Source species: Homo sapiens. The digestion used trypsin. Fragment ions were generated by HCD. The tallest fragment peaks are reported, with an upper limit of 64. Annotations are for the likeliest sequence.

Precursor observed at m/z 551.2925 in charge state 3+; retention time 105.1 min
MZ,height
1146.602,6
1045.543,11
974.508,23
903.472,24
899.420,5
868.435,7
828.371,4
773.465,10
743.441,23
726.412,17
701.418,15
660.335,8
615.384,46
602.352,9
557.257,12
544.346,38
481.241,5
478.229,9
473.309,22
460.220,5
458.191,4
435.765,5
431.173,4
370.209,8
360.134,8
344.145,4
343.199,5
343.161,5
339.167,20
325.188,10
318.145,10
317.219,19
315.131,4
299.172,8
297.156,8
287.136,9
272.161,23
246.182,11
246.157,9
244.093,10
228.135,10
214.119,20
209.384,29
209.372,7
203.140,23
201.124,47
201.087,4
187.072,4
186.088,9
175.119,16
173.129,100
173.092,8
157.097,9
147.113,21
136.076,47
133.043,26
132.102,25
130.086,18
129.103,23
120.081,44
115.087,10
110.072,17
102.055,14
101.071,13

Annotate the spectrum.
147.113 = y1, 246.182 = y2, 317.219 = y3, 473.309 = y5, 544.346 = y6, 615.384 = y7, 743.441 = y8, 903.472 = y9, 974.508 = y10, 1045.543 = y11, 1146.602 = y12, 201.124 = b2, 272.161 = b3, 343.199 = b4, 129.103 = y1-18, 130.086 = y1-17, 726.412 = y8-17, 325.188 = b4-18, 660.335 = b7-18, 173.129 = a2, 157.097 = internal GV, 173.092 = internal TA, 228.135 = internal AGV, 299.172 = internal AAGV, 360.134 = internal AC(cam)Q, 431.173 = internal AAC(cam)Q, 101.071 = immonium Q, 133.043 = immonium C(cam), 136.076 = immonium Y

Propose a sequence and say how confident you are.
SLAAYTAAC(cam)QAAGVAVK (prob. 90%)

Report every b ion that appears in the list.
b2, b3 and b4.